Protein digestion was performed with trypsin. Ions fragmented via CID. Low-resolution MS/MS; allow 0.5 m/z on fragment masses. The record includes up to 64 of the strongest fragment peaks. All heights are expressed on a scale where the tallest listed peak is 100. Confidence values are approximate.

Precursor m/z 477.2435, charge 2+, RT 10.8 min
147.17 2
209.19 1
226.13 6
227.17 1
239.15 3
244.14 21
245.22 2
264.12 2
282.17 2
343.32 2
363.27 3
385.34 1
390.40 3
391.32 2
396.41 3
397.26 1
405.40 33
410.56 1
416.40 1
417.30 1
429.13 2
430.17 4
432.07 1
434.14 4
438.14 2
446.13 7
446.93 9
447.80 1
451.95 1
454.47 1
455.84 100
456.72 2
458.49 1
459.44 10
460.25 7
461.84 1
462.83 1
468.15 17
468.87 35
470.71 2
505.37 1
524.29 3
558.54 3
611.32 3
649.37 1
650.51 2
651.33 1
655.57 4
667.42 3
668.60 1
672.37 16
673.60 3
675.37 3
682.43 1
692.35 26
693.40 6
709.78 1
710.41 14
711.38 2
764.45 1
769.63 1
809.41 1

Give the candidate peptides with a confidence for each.
(+43.01)-THNQSVPK (confidence 90%)

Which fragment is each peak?
* 405.40 = y7^2+
* 692.35 = b6-H2O
* 244.14 = y2
* 468.15 = p-H2O^2+
* 672.37 = y6
* 710.41 = b6
* 226.13 = y2-H2O
* 524.29 = b4
* 611.32 = b5
* 558.54 = y5
* 711.38 = b6 isotope
* 264.12 = b2-H2O